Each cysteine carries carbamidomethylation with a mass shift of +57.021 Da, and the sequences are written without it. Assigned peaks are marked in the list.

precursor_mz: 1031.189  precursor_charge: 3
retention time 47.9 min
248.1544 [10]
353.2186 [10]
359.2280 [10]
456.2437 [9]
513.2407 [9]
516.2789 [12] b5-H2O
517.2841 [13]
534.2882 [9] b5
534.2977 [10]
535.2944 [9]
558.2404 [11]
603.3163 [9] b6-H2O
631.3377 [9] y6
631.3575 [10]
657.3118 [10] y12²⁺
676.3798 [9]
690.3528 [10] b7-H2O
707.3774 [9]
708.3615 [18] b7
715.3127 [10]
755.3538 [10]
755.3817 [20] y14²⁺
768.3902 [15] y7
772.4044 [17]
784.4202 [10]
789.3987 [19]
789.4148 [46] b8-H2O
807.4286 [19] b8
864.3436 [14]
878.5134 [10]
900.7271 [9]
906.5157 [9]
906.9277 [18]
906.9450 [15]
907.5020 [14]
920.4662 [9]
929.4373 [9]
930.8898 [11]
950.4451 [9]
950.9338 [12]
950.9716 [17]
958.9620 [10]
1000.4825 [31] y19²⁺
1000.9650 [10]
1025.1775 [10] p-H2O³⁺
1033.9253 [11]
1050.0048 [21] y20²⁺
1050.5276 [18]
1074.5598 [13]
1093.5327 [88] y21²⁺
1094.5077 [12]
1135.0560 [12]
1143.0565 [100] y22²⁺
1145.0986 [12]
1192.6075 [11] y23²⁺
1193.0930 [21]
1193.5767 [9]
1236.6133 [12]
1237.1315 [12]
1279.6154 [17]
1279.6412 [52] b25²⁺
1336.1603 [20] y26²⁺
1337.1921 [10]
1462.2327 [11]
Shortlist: {"GLYSLSSVVSVTSSSQPVTCNVAHPATNTK": "90%"}
Modified residues: only the fixed ones
Calculated monoisotopic mass: 3090.5292 Da
Backbone bonds with an ion: 12 of 29
Observed mass: 3090.545 Da
Peptide ends: one end was not made by the enzyme

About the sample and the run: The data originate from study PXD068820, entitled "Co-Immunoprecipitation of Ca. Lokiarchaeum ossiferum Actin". Sample species: Candidatus Lokiarchaeum ossiferum. Recorded for this sample: material: formaldehyde-crosslinked cell lysate; treatment: anti-Lokiactin antibody pull-down; extract: immunoprecipitation, on-bead digest. Protease for the digest: trypsin. Measurements were performed with timsTOF HT as the instrument.